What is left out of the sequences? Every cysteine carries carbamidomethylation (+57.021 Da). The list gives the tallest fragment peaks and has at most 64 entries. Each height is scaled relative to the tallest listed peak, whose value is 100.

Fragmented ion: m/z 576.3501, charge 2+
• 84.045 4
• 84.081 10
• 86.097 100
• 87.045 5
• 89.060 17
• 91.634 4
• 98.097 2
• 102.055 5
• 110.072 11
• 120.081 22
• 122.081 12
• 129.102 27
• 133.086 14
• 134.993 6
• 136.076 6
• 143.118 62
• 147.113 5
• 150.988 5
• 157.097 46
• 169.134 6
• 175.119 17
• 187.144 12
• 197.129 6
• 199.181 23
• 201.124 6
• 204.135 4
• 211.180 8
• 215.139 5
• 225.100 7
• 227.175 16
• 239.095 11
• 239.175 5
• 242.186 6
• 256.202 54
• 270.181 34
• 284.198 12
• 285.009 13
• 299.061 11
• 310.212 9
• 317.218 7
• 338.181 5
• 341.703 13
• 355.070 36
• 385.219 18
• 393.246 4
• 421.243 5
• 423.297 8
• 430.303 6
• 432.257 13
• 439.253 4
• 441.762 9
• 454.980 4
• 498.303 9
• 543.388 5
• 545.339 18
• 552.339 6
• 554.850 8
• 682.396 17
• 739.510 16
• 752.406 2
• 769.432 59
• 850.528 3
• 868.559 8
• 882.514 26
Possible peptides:
- [Carbamyl]-LLISHLSGIR [85%]
PTMs: carbamylation on the N-terminus
Mass error: +3.0 ppm
Share of listed intensity explained: 51%
Backbone bonds with an ion: 7 of 9
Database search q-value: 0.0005
Source protein: Serine beta-lactamase-like protein LACTB, mitochondrial (Lactb, Q9EP89)
Observed mass: 1150.686 Da
Order not shown by the fragments: S7-I9
Fragment annotation: 86.097 imm L/I, 110.072 imm H, 129.102 a1, 157.097 b1, 175.119 y1, 199.181 internal-LI-CO, 201.124 internal-IS, 225.100 internal-SH, 227.175 internal-LI, 242.186 a2, 270.181 b2, 338.181 internal-ISH, 341.703 y6 2+, 385.219 y7 2+, 432.257 y4, 441.762 y8 2+, 498.303 y9 2+, 545.339 y5, 682.396 y6, 752.406 y7-NH3, 769.432 y7, 882.514 y8

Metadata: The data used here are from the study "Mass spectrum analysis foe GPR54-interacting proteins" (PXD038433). Organism of origin: Mus musculus. Experimental condition: strain: RAW264.7; material: macrophage cell line whole-cell lysate; time: 20 minutes; extract: anti-Gpr54 immunoprecipitation, on-bead tryptic digest. Protein cleavage by trypsin. The spectra come from Q Exactive, and fragmentation was by HCD.